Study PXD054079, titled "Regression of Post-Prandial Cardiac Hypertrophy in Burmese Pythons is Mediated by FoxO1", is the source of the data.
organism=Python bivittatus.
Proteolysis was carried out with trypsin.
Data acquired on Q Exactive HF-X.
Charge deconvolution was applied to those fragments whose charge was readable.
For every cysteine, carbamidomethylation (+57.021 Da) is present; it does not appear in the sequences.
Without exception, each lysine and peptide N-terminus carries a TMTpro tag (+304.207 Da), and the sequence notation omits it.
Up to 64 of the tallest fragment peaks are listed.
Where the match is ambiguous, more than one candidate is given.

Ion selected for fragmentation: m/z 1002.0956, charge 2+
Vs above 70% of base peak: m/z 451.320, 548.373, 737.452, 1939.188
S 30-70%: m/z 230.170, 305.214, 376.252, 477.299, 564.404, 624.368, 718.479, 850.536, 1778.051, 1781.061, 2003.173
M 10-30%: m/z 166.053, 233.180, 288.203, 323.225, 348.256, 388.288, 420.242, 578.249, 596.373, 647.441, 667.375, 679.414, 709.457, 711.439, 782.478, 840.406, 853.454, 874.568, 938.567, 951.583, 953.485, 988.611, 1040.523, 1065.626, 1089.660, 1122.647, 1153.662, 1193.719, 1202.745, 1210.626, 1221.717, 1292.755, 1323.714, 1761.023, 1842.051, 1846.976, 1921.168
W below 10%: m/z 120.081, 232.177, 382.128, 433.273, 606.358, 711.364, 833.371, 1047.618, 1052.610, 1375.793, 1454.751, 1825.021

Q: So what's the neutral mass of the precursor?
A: 2002.177 Da, which is the difference m/z − 1.00728 multiplied by 2.

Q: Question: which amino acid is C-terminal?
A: K, lysine.

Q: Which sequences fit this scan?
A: ATFIITNGVAM(+15.99)LK (99%)

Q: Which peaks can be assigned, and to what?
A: 451.320 -> y1 | 564.404 -> y2 | 711.439 -> y3 | 782.478 -> y4 | 938.567 -> y6 | 1052.610 -> y7 | 1153.662 -> y8 | 376.252 -> b1 | 477.299 -> b2 | 624.368 -> b3 | 737.452 -> b4 | 850.536 -> b5 | 951.583 -> b6 | 1065.626 -> b7 | 1122.647 -> b8 | 1221.717 -> b9 | 1292.755 -> b10 | 647.441 -> y3-CH4SO | 718.479 -> y4-CH4SO | 874.568 -> y6-CH4SO | 988.611 -> y7-CH4SO | 1089.660 -> y8-CH4SO | 1202.745 -> y9-CH4SO | 606.358 -> b3-H2O | 1047.618 -> b7-H2O | 1375.793 -> b11-CH4SO | 348.256 -> a1 | 596.373 -> a3 | 709.457 -> a4 | 1193.719 -> a9 | 120.081 -> Imm-F | 305.214 -> cleaved tag

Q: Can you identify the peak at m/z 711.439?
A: At m/z 711.439: y3, corresponding to the last 3 residues (MLK), charge 1+.